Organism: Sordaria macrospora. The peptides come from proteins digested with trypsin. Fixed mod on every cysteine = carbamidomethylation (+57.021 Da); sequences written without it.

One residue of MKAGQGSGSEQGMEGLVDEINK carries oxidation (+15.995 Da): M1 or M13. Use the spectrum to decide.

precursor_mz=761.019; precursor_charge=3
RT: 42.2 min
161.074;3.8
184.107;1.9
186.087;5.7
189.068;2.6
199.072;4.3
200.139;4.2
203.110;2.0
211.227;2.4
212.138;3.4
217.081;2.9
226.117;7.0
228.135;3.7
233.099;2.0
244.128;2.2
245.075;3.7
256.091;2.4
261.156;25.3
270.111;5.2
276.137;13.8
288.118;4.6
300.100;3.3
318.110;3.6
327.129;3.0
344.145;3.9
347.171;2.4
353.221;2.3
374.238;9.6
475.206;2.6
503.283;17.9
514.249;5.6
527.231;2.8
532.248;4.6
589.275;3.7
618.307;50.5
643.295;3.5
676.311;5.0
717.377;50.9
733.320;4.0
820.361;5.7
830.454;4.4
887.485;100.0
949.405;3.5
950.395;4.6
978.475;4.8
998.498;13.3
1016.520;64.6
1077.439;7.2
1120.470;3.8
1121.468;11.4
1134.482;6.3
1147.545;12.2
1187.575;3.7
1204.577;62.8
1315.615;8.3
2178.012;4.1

M1 bears the modification, and the peptide is M(+15.99)KAGQGSGSEQGMEGLVDEINK. When tested against b(2) at 276.137, y(10) at 1147.545 and y(11) at 1204.577, the placement at M1 holds and the placement at M13 does not.

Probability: 99%
Matched peaks: 261.156 is y(2), 374.238 is y(3), 503.283 is y(4), 618.307 is y(5), 717.377 is y(6), 830.454 is y(7), 887.485 is y(8), 1016.520 is y(9), 1147.545 is y(10), 1204.577 is y(11), 276.137 is b(2), 347.171 is b(3), 532.248 is b(5), 589.275 is b(6), 676.311 is b(7), 733.320 is b(8), 820.361 is b(9), 949.405 is b(10), 475.206 is b(10)²⁺, 1134.482 is b(12), 244.128 is y(2)-NH3, 998.498 is y(9)-H2O, 1187.575 is y(11)-NH3, 1315.615 is y(12)-NH3, 212.138 is b(2)-CH4SO, 514.249 is b(5)-H2O, 161.074 is internal-GM-CO, 186.087 is internal-GQ, 189.068 is internal-GM, 199.072 is internal-SE-H2O, 200.139 is internal-KA, 217.081 is internal-SE, 228.135 is internal-IN, 245.075 is internal-DE, 300.100 is internal-GME-H2O, 318.110 is internal-GME, 344.145 is internal-VDE